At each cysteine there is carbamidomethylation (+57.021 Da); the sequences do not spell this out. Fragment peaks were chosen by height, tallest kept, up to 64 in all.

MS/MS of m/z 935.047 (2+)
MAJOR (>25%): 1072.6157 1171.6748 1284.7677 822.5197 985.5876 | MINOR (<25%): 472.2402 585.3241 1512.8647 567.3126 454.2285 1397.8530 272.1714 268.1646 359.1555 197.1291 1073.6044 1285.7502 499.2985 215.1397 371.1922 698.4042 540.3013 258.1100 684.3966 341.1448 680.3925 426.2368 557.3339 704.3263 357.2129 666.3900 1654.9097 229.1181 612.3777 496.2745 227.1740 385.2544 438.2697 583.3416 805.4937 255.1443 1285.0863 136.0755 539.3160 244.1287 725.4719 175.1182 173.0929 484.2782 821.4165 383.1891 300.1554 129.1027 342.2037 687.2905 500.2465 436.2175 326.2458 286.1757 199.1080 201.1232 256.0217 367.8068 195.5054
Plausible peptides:
1. LTAADILVSYPLLNLPR (confidence 0.99)
PTMs: none
Formula: C87H145N21O24
Matched intensity: 89%
Bonds covered: 15 of 16
Protein match: Glutathione S-transferase (SMACR_02072, A0A8S8ZVH0)
Position in protein: 197-213
Protein's organism: Sordaria macrospora
Measured neutral mass: 1868.079 Da
Residues whose order the peaks leave open: L1-T2
Matched peaks: 175.1182 [y1], 272.1714 [y2], 385.2544 [y3], 499.2985 [y4], 612.3777 [y5], 725.4719 [y6], 822.5197 [y7], 985.5876 [y8], 1072.6157 [y9], 1171.6748 [y10], 1284.7677 [y11], 1397.8530 [y12], 1512.8647 [y13], 215.1397 [b2], 286.1757 [b3], 357.2129 [b4], 472.2402 [b5], 585.3241 [b6], 698.4042 [b7], 255.1443 [y2-NH3], 805.4937 [y7-NH3], 197.1291 [b2-H2O], 268.1646 [b3-H2O], 454.2285 [b5-H2O], 567.3126 [b6-H2O], 680.3925 [b7-H2O], 173.0929 [internal TA], 201.1232 [internal DI-CO], 227.1740 [internal IL], 229.1181 [internal DI], 244.1287 [internal TAA], 258.1100 [internal AAD], 300.1554 [internal ADI], 326.2458 [internal ILV], 342.2037 [internal DIL], 359.1555 [internal TAAD], 371.1922 [internal AADI], 438.2697 [internal PLLN], 136.0755 [immonium Y]

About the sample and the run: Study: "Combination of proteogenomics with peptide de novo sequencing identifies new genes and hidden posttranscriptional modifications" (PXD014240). The analysed material came from Sordaria macrospora. Recorded for this sample: strain: R19027 (wild type); genotype: wild type; genome: PRJNA391581; material: mycelium; time: 7 days; medium: BMM liquid medium; method: trypsin digestion, pH 8. The protease used was trypsin.